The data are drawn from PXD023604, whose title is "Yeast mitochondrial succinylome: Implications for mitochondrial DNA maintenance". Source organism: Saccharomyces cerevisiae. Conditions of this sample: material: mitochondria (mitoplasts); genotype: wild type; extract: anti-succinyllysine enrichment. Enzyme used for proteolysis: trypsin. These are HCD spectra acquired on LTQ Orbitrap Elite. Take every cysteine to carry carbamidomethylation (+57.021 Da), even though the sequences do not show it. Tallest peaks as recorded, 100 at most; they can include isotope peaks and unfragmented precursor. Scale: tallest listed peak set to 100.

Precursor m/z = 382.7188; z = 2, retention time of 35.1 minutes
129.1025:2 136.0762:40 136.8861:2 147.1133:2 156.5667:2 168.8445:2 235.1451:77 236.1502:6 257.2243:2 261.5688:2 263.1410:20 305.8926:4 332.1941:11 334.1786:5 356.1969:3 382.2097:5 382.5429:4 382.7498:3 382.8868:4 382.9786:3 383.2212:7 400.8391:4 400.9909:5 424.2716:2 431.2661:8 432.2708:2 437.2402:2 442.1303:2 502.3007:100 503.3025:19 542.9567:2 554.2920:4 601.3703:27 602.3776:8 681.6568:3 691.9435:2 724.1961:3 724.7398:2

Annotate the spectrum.
502.3007: y5 | 235.1451: a2 | 136.0762: Imm-Y | 601.3703: y6 | 263.1410: b2 | 503.3025: y5 M+1 | 332.1941: y3 | 602.3776: y6 M+1 | 431.2661: y4 | 236.1502: a2 M+1 | 334.1786: b3 | 356.1969: internal AVGQ | 432.2708: y4 M+1 | 147.1133: y1 | 129.1025: y1-H2O

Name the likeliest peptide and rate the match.
YVAVGQK (confident)

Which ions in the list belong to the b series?
b2 and b3.

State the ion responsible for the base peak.
The ion y5 accounts for m/z 502.3007: the last 5 residues (AVGQK), charge 1+.

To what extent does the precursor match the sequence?
Theoretical m/z = 382.7187, thus error = +0.3 ppm.

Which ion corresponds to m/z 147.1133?
The peak at m/z 147.1133 is the ion y1, which here means the last residue (K), charge 1+.